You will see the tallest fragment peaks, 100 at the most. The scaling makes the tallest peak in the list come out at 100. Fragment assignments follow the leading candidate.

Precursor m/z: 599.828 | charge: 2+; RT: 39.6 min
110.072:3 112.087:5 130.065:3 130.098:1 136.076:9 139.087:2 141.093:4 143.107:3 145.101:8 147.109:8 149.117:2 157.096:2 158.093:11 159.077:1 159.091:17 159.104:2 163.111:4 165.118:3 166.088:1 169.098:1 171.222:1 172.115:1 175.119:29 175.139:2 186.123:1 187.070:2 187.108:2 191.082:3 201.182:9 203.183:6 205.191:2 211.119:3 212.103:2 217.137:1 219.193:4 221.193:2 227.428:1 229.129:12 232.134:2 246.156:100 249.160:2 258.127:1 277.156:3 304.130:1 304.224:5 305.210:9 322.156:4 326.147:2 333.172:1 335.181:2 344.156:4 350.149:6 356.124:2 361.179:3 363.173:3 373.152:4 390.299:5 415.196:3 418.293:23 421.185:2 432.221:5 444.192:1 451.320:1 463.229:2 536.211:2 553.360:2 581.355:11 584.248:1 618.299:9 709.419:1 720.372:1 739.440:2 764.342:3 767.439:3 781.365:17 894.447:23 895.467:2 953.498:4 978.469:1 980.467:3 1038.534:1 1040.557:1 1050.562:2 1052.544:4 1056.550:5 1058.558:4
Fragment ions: 175.119 = y1+ +R, 246.156 = y2+ +A, 361.179 = y3+ +D, 432.221 = y4+ +A, 618.299 = y5+ +W, 781.365 = y6+ +Y, 418.293 = b1+ +(itraq8)-I, 581.355 = b2+ +Y, 767.439 = b3+ +W, 953.498 = b5+ +AD, 158.093 = y1-NH3+, 229.129 = y2-NH3+, 344.156 = y3-NH3+, 415.196 = y4-NH3+, 764.342 = y6-NH3+, 390.299 = a1+, 553.360 = a2+, 739.440 = a3+, 159.077 = internal AD-CO, 187.070 = internal AD, 322.156 = internal YW-CO, 350.149 = internal YW, 373.152 = internal WAD, 421.185 = internal YWA, 536.211 = internal YWAD, 112.087 = imm R-NH3, 136.076 = imm Y, 159.091 = imm W, 305.210 = tag ion
Possible sequences:
* (itraq8)-IYWADAR (high, 99%)
PTMs: an iTRAQ 8-plex tag on the N-terminus; Elemental formula: C49[13C]7H83N14[15N]O14; Calculated mass: 1197.6449 Da; Bond coverage: 6 of 6; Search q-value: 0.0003

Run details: Sample from Capra hircus. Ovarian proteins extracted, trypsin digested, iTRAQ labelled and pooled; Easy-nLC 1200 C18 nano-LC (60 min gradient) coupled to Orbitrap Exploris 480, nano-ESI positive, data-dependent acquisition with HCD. Conditions of this sample: strain: Anhui white goat; material: ovary; itraq mix: prepubertal and pubertal ovaries. Protease for the digest: trypsin.